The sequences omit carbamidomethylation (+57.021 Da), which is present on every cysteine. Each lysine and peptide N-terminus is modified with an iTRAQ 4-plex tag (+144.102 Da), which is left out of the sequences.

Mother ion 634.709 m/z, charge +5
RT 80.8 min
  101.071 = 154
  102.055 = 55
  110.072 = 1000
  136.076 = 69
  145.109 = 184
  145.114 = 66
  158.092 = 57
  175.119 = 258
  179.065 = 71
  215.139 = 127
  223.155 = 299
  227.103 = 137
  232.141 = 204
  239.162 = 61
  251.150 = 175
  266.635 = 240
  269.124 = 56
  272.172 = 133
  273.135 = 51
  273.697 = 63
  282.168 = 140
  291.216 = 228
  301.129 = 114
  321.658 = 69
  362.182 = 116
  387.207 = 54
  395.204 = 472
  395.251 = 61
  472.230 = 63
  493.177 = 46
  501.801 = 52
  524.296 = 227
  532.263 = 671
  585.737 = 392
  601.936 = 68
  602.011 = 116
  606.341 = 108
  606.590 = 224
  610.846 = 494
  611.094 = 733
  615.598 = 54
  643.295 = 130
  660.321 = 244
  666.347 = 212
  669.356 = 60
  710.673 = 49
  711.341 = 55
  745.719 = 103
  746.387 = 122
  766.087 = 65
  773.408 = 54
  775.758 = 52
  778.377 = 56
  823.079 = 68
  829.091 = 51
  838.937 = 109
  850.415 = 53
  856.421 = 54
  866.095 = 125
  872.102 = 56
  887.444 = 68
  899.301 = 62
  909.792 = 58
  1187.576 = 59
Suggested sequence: HIEPELAGRDS[+79.9663]PVRAEM[+15.9949]PGNLQHYGR
How sure: fairly confident
Calculated monoisotopic mass: 3168.5046 Da
Explained intensity: 49%
Protein match: Vacuolar fusion protein CCZ1 homolog (Ccz1, Q8C1Y8)
Location: 254-279
Residues whose order the peaks leave open: P4-G19
Matched peaks:
  110.072 immonium H
  532.263 y4
  395.204 y3
  175.119 y1
  660.321 y5
  266.635 y4²⁺
  524.296 b3
  666.347 b11-H3PO4²⁺
  232.141 y2
  145.109 intact tag
  101.071 immonium Q
  282.168 b1
  227.103 int EP
  643.295 y5-NH3
  301.129 int HY
  136.076 immonium Y
  887.444 y7
  395.251 b2
  158.092 y1-NH3
  269.124 int PGN
  102.055 immonium E
  387.207 y6²⁺
  773.408 y6
  273.135 int HY-CO

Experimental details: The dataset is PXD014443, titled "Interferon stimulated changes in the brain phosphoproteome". Taxonomy: Mus musculus. Proteins were subjected to digestion with trypsin. Measured on Q Exactive.